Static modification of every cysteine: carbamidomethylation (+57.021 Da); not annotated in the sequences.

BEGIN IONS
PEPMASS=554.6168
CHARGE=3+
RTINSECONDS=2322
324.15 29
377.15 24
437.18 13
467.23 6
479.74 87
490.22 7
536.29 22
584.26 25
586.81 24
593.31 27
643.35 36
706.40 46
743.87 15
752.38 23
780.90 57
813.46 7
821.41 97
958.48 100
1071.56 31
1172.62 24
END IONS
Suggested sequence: TGW[Dioxidation]LTLHDLDGVFR [fairly high]
Formula: C75H112N20O23
Theoretical neutral mass: 1660.8209 Da
Mass error: +4.6 ppm
Share of listed intensity explained: 86%
Cleavages seen: 9 of 13
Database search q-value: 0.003
Precursor neutral mass: 1660.829 Da
Residues whose order the peaks leave open: D10-R14
Interpreted peaks: 467.23 internal TLHD, 479.74 y8++, 490.22 b4, 536.29 y9++, 586.81 y10++, 593.31 y5, 643.35 y11++, 706.40 y6, 743.87 y12-NH3++, 752.38 y12++, 780.90 y13++, 821.41 y7, 958.48 y8, 1071.56 y9, 1172.62 y10

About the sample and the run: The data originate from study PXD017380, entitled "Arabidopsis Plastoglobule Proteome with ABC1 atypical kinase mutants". Sample origin: Arabidopsis thaliana. Recorded for this sample: strain: Col-0; time: 2.5 weeks growth; medium: soil, 16 hour photoperiod. The protease here was trypsin. MS used: Q Exactive.